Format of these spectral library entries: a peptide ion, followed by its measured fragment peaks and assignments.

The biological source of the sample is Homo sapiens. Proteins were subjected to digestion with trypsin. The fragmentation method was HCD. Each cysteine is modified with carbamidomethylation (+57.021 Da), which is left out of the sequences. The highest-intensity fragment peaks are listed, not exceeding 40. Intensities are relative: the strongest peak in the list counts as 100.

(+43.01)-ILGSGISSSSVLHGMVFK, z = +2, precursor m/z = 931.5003
- 110.072 (11) [H immonium]
- 120.081 (23) [F immonium]
- 129.102 (66) [a_1]
- 130.086 (13) [y_1-NH3]
- 136.076 (11)
- 147.113 (27) [y_1]
- 157.097 (65) [b_1]
- 258.145 (14) [int(LGS)]
- 270.181 (51) [b_2]
- 287.171 (16)
- 288.135 (11) [int(GMV)]
- 294.182 (40) [y_2]
- 297.156 (21)
- 315.166 (23) [int(LGSG)]
- 327.203 (68) [b_3]
- 393.250 (17) [y_3]
- 400.256 (33)
- 414.237 (10) [b_4]
- 428.251 (17)
- 453.246 (65) [b_5-H2O]
- 471.260 (19) [b_5]
- 515.284 (11)
- 581.312 (50) [y_5]
- 584.344 (15) [b_6]
- 639.830 (15) [y_12^2]
- 718.371 (47) [y_6]
- 724.881 (13) [y_14^2]
- 768.400 (13) [y_15^2]
- 796.909 (31) [y_16^2]
- 831.455 (34) [y_7]
- 853.452 (72) [y_17^2]
- 909.994 (23)
- 922.986 (14) [p-NH3^2]
- 1017.555 (20) [y_9]
- 1104.587 (25) [y_10]
- 1191.620 (41) [y_11]
- 1278.652 (100) [y_12]
- 1391.742 (11) [y_13]
- 1448.759 (19) [y_14]
- 1592.812 (17) [y_16]
Conf.: 99%

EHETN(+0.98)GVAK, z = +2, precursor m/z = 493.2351
- 110.072 (32) [H immonium]
- 129.102 (62) [y_1-H2O]
- 130.086 (39) [y_1-NH3]
- 147.113 (65) [y_1]
- 166.061 (8)
- 175.119 (21)
- 176.082 (8)
- 200.139 (11) [y_2-H2O]
- 218.150 (59) [y_2]
- 221.103 (59)
- 239.114 (10) [a_2]
- 249.098 (100)
- 250.079 (10)
- 250.105 (9)
- 267.109 (64) [b_2]
- 312.178 (15)
- 374.240 (38) [y_4]
- 378.141 (32) [b_3-H2O]
- 385.134 (8)
- 396.151 (17) [b_3]
- 428.712 (55) [y_8^2]
- 456.209 (8)
- 475.222 (18)
- 477.198 (19)
- 479.192 (9) [b_4-H2O]
- 484.229 (76) [p-H2O^2]
- 489.268 (12) [y_5]
- 545.253 (10)
- 576.208 (8)
- 590.314 (43) [y_6]
- 594.217 (18) [b_5-H2O]
- 651.237 (33) [b_6-H2O]
- 669.248 (11) [b_6]
- 674.290 (9)
- 701.347 (21) [y_7-H2O]
- 719.356 (75) [y_7]
- 722.309 (15)
- 740.325 (6) [a_7]
- 750.303 (15) [b_7-H2O]
- 768.315 (11) [b_7]
Conf.: 99%

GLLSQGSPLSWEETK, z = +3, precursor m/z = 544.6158
- 143.118 (55) [a_2]
- 159.092 (9) [W immonium]
- 171.113 (29) [b_2]
- 183.150 (11) [int(PL-CO)]
- 201.124 (6) [int(LS)]
- 211.145 (5) [int(PL)]
- 216.099 (15) [int(SQ)]
- 246.125 (5) [int(SW-CO)]
- 248.161 (13) [y_2]
- 273.120 (7) [int(SQG)]
- 274.120 (8) [int(SW)]
- 284.198 (14) [b_3]
- 313.170 (7)
- 359.194 (6) [y_3-H2O]
- 360.153 (8) [int(SQGS)]
- 361.696 (5)
- 370.701 (5)
- 377.204 (6) [y_3]
- 390.183 (10) [y_6^2]
- 473.237 (6)
- 486.247 (8) [y_8-H2O^2]
- 488.237 (5) [y_4-H2O]
- 495.253 (54) [y_8^2]
- 506.248 (24) [y_4]
- 570.292 (6)
- 608.312 (6)
- 622.303 (10) [y_11-H2O^2]
- 625.332 (20) [b_7-H2O]
- 643.345 (13) [b_7]
- 658.846 (7)
- 674.823 (6) [y_12^2]
- 692.326 (32) [y_5]
- 722.370 (8)
- 724.362 (10)
- 740.397 (8) [b_8]
- 779.359 (100) [y_6]
- 892.443 (14) [y_7]
- 971.488 (5) [y_8-H2O]
- 989.496 (45) [y_8]
- 1133.552 (18) [y_10]
Conf.: 99%